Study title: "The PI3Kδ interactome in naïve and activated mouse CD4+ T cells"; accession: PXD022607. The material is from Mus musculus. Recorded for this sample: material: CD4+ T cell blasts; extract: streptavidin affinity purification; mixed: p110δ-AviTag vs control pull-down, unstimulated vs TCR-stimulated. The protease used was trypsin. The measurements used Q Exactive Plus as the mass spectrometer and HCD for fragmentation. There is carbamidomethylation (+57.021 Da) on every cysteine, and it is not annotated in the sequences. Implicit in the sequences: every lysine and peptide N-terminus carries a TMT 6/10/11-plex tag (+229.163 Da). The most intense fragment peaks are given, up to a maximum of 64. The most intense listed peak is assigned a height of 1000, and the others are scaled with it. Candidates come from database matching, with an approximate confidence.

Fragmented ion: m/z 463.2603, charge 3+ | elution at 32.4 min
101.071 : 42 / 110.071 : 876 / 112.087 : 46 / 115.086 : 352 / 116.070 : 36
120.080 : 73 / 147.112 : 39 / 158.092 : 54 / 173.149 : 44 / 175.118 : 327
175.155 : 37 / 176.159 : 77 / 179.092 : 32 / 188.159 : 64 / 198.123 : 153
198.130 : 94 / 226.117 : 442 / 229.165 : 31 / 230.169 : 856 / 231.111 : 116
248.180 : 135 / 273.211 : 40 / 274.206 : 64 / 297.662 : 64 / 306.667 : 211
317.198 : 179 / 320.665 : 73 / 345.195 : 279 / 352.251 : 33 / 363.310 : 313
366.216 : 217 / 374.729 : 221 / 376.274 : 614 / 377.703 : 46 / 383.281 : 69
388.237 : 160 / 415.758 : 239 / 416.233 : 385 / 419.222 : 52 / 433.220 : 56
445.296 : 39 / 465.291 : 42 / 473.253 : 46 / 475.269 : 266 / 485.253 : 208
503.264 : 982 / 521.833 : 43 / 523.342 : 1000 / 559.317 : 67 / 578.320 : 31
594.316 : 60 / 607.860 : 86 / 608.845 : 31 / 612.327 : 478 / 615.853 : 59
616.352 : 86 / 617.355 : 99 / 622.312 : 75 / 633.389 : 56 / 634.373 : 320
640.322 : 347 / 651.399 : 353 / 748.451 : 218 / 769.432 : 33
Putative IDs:
1. DASHPQFK (0.99)
Mods: only the fixed ones
Bond coverage: 7 of 7
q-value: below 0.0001
Protein: Isochorismatase domain-containing protein 2A (Isoc2a, P85094)
Position in protein: 171-178
Organism: Mus musculus
Order taken from the database: none
Fragment annotation: 523.342 (y2); 503.264 (b3); 110.071 (imm. H); 230.169 (whole tag); 376.274 (y1); 612.327 (a4); 226.117 (int. PQ); 416.233 (b2); 651.399 (y3); 640.322 (b4); 634.373 (y3-NH3); 345.195 (b1); 475.269 (a3); 374.729 (y4^2+); 748.451 (y4); 366.216 (y4-NH3^2+); 485.253 (b3-H2O); 317.198 (a1); 388.237 (a2); 198.123 (int. PQ-CO); 622.312 (b4-H2O); 120.080 (imm. F); 320.665 (b4^2+); 433.220 (b6^2+); 633.389 (y3-H2O); 101.071 (imm. Q)